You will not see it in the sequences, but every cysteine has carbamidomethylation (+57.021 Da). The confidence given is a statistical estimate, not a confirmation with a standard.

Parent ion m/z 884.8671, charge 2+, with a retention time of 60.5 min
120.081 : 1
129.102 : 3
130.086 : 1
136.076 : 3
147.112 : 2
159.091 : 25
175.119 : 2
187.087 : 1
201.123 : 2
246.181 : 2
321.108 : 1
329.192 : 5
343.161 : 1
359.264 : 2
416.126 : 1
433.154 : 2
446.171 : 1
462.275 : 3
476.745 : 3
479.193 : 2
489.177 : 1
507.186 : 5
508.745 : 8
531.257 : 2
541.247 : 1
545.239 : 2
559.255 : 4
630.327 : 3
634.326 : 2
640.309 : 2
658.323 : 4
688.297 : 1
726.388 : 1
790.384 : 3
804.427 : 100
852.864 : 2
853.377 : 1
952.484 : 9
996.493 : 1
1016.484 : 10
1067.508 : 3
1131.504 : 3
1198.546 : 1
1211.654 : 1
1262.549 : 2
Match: [Formyl]-EYWMDPEGEM[Oxidation]KPGR
How sure: 85%
Modified residues: formylation on the N-terminus and oxidation on M10 | Elemental formula: C76H109N19O26S2 | Explained intensity: 39% | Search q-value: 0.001 | Protein's organism: Homo sapiens | Order taken from the database: E1-Y2, P6-E7, G8-K11, P12-G13
Peaks accounted for:
- 159.091: imm. W
- 1016.484: y9+
- 952.484: y9-CH4SO+
- 508.745: y9++
- 507.186: b3+
- 329.192: y3+
- 136.076: imm. Y
- 476.745: y9-CH4SO++
- 790.384: y7+
- 1131.504: y10+
- 1067.508: y10-CH4SO+
- 175.119: y1+
- 479.193: a3+
- 852.864: prec-CH4SO++
- 1262.549: y11+
- 433.154: internal-WMD
- 1198.546: y11-CH4SO+
- 688.297: internal-PEGEM[Oxidation]K
- 489.177: b3-H2O+
- 321.108: b2+
- 726.388: y7-CH4SO+

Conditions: The sample comes from Homo sapiens. The sample: strain: VCaP; material: prostate cancer cell line. The sample was digested using trypsin. Acquisition: HCD on Q Exactive Plus.